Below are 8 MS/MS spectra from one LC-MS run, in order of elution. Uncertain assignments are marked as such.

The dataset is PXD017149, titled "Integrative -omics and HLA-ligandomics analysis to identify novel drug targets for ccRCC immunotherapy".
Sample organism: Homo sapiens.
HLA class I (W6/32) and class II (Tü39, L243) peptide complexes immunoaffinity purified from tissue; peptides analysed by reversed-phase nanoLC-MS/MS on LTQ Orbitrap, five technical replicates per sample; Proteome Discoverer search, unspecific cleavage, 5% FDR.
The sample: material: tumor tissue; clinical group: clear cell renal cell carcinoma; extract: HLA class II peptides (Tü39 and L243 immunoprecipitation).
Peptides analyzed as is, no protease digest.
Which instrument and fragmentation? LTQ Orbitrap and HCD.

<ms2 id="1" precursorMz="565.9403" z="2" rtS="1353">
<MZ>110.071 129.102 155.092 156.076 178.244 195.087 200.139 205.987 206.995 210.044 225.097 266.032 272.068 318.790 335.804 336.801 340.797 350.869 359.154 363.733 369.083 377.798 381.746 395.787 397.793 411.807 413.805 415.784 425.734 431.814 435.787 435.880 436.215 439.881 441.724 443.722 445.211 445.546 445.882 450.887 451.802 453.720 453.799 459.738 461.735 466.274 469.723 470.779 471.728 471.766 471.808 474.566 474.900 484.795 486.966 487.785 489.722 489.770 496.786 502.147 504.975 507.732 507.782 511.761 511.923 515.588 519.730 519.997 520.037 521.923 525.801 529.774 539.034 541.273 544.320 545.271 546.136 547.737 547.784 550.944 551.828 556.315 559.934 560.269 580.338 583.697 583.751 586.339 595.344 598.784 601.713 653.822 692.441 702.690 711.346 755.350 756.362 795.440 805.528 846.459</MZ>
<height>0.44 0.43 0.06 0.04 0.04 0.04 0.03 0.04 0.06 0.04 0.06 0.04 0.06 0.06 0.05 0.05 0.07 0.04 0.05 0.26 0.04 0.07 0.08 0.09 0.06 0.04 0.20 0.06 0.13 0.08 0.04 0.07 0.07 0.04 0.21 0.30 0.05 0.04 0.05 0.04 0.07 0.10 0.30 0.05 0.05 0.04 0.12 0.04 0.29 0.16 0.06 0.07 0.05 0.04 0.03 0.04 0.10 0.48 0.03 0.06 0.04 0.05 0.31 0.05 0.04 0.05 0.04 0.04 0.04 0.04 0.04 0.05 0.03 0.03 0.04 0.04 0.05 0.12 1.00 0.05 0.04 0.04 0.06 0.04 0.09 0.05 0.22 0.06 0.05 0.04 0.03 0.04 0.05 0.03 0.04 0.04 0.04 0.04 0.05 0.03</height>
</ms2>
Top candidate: no reliable match

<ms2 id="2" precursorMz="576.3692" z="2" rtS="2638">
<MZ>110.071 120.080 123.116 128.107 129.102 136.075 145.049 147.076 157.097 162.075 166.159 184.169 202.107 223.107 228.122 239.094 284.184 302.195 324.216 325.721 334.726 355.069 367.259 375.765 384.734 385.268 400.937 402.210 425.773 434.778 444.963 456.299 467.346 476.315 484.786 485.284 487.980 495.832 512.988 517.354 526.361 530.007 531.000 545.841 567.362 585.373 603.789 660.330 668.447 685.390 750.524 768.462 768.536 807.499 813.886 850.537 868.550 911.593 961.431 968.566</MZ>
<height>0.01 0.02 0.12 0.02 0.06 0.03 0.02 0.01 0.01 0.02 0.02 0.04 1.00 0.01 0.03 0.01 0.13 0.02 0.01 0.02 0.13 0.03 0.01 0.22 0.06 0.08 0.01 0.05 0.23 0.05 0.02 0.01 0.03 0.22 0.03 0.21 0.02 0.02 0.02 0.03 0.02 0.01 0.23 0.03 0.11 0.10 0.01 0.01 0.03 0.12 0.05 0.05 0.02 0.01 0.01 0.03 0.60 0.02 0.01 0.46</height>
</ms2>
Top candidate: no peptide assigned

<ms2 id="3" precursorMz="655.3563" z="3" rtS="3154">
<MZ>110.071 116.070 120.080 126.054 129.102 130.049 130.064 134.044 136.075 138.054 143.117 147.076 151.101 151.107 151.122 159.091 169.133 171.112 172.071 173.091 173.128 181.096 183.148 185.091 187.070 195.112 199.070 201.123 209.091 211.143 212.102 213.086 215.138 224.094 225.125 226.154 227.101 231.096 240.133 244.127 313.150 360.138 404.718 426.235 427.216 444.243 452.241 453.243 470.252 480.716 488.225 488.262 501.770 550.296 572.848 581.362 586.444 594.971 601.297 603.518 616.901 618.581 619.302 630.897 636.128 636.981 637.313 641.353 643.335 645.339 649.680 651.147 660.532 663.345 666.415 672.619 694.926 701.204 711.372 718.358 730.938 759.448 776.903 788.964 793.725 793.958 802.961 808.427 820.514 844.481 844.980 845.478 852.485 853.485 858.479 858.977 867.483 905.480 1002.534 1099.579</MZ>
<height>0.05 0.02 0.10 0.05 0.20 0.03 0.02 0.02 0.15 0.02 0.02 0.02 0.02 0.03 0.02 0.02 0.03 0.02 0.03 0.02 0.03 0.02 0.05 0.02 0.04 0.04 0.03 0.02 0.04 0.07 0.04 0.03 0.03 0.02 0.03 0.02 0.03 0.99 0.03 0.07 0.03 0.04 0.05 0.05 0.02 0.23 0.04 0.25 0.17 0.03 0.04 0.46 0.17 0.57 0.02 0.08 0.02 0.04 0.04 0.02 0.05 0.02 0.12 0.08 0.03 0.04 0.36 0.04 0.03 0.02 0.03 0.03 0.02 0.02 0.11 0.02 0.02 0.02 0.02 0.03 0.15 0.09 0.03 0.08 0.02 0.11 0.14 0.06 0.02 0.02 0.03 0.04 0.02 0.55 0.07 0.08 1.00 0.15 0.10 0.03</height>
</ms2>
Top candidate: not identified

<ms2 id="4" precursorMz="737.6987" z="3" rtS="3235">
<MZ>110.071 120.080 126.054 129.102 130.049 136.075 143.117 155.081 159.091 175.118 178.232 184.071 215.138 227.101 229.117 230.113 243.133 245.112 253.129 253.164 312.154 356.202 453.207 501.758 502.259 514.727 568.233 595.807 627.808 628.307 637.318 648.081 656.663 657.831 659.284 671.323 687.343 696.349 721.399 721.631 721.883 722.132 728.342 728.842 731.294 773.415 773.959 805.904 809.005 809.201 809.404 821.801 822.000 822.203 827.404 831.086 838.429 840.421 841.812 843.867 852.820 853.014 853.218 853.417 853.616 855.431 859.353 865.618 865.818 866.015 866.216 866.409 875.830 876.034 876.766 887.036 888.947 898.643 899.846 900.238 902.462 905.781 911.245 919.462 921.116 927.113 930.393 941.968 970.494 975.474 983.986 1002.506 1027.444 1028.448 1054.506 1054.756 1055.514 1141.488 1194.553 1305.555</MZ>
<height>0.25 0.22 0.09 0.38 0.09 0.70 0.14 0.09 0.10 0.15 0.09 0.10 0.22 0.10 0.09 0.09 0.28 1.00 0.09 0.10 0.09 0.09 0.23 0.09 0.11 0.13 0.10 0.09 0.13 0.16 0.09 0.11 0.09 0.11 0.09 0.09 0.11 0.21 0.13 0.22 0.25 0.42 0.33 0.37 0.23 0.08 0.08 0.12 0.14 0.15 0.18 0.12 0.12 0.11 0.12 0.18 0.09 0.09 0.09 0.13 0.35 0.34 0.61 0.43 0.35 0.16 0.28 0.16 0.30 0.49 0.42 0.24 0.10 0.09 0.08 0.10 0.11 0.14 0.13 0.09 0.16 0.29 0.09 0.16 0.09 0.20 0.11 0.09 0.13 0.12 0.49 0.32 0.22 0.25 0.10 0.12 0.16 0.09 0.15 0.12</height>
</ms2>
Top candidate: YPGKIDVHWTRAGEVQEPE
Confidence in the match: likely
Fragment annotation: 245.112: y2 | 136.075: immonium Y | 983.986: b17^2 | 110.071: immonium H | 919.462: b16^2 | 855.431: b15^2 | 805.904: b14^2 | 975.474: b17-17^2 | 159.091: immonium W | 227.101: y2-18 | 130.049: y1-18 | 773.415: b7

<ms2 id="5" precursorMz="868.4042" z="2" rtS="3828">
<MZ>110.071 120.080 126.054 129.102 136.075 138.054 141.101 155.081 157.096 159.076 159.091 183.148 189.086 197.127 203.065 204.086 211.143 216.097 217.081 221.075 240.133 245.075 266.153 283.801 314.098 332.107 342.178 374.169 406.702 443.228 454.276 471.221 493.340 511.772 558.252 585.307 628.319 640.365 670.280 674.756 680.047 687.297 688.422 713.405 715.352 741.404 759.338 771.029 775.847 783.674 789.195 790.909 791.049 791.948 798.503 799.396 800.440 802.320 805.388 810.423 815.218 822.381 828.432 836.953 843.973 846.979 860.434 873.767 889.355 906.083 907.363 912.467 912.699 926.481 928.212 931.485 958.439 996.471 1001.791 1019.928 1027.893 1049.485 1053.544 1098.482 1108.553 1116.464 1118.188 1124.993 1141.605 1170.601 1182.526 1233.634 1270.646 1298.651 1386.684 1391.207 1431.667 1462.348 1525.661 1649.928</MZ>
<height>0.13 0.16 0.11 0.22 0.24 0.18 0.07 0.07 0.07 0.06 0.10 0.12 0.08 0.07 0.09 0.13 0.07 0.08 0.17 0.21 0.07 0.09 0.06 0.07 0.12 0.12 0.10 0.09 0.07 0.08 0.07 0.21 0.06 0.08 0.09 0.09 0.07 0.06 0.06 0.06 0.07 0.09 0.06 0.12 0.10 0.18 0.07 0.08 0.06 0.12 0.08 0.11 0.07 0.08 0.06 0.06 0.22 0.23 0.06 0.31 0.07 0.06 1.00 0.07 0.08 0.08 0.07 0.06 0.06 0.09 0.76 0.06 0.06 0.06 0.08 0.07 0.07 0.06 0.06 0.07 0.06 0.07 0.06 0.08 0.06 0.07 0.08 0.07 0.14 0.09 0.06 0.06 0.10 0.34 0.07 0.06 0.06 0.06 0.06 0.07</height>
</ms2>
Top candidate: none found
Part of the spectrum fits: LPSRTWSPPFESEDS, charge 2, m/z 867.90; its peaks: 211.143: b2 | 221.075: y2 | 454.276: b4 | 741.404: b6 | 828.432: b7 | 907.363: y8 | 1298.651: b11

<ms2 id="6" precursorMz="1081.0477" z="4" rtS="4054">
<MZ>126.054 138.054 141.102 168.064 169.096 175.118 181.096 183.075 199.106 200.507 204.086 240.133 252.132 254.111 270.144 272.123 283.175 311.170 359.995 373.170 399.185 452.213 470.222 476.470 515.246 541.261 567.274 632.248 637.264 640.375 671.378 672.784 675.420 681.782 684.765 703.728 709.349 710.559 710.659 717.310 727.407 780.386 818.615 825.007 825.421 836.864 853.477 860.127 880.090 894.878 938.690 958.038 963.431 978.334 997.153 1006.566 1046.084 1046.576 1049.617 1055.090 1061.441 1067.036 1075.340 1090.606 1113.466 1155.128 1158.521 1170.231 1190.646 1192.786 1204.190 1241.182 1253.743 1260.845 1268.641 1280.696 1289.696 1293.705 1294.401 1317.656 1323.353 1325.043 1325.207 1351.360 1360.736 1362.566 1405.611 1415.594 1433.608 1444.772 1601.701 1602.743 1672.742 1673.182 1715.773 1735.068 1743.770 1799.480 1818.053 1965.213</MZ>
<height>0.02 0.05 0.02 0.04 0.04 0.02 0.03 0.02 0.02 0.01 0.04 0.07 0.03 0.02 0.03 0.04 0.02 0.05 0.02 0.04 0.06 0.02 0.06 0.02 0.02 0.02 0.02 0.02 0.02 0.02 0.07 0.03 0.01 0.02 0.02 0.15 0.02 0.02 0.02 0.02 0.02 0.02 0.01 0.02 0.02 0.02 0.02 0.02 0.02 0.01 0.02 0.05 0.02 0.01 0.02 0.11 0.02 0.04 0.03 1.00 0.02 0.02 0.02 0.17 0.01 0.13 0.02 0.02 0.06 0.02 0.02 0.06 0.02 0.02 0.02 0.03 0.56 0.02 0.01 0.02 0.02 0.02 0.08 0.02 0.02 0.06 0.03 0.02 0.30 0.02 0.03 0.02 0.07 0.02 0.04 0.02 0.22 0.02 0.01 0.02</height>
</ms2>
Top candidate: no confident match

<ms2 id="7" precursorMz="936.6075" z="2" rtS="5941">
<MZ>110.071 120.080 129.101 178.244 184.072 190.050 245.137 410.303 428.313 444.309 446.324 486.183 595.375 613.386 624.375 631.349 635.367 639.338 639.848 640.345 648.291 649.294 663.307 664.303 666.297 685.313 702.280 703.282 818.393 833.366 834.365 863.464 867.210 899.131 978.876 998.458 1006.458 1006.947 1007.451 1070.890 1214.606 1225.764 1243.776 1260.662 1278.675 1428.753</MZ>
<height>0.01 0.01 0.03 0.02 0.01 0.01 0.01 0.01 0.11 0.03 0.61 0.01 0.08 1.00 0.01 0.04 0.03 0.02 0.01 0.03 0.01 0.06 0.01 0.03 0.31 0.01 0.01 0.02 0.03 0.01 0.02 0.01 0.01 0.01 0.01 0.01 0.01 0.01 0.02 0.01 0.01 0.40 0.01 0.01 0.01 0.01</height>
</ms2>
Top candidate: not identified

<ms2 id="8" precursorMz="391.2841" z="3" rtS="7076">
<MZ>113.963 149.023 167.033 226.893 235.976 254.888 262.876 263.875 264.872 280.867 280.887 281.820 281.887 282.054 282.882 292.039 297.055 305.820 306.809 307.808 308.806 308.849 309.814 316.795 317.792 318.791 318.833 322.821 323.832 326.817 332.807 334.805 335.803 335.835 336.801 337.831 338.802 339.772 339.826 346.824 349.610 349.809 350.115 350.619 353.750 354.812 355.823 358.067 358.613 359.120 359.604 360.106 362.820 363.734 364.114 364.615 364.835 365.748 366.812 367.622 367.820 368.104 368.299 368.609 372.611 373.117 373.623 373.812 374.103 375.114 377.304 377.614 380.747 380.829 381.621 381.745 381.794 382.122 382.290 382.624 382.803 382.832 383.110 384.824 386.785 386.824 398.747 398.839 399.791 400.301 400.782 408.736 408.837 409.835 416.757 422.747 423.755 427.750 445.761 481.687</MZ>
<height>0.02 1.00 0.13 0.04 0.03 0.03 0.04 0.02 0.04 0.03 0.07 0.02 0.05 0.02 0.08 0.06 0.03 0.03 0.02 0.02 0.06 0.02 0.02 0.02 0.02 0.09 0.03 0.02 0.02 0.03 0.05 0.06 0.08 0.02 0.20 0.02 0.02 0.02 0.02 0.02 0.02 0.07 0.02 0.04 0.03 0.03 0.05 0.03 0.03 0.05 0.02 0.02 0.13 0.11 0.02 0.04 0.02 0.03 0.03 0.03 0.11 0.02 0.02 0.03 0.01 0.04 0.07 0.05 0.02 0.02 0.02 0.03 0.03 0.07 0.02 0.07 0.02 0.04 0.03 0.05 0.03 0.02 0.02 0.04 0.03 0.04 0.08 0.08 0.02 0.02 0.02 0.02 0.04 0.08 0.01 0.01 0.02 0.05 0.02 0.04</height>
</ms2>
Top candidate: no confident match